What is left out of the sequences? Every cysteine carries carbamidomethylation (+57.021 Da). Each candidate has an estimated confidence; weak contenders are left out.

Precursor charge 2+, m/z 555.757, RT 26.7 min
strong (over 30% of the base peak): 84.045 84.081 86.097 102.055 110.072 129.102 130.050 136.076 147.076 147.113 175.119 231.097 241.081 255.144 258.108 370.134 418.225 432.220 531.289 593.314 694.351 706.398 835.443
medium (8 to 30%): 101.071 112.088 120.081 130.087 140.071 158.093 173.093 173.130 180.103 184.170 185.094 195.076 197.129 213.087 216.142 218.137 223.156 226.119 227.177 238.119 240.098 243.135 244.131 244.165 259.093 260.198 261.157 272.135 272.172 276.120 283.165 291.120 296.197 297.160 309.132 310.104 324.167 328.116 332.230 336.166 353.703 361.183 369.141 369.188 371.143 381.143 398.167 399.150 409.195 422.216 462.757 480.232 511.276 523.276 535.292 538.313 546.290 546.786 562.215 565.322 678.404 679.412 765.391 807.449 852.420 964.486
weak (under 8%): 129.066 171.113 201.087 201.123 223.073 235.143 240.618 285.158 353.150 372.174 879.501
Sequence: EESAYVAGER (confidence 0.99)
Modifications: none | Calculated monoisotopic mass: 1109.4989 Da | Cleavages seen: 7 of 9 | Source protein: NSFL1 cofactor p47 (Nsfl1c, Q9CZ44) | Species: Mus musculus | Measured neutral mass: 1109.499 Da | Peptide ends: one end was not made by the enzyme | Order not fixed by the main ion series: G8-E9
Matched peaks: 84.05 Imm-E-H2O | 102.06 a1 | 112.09 Imm-R-NH3 | 136.08 Imm-Y | 158.09 y1-NH3 | 175.12 y1 | 231.10 a2 | 240.10 internal AGE-H2O | 241.08 b2-H2O | 258.11 internal AGE | 259.09 b2 | 328.12 b3-H2O | 361.18 y3 | 399.15 b4-H2O | 432.22 y4 | 531.29 y5 | 562.22 b5-H2O | 694.35 y6 | 765.39 y7 | 852.42 y8

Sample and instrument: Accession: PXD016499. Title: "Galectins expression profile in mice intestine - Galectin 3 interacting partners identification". The origin of the sample is Mus musculus. Digestion of the proteins employed trypsin. Method used for fragmentation: HCD.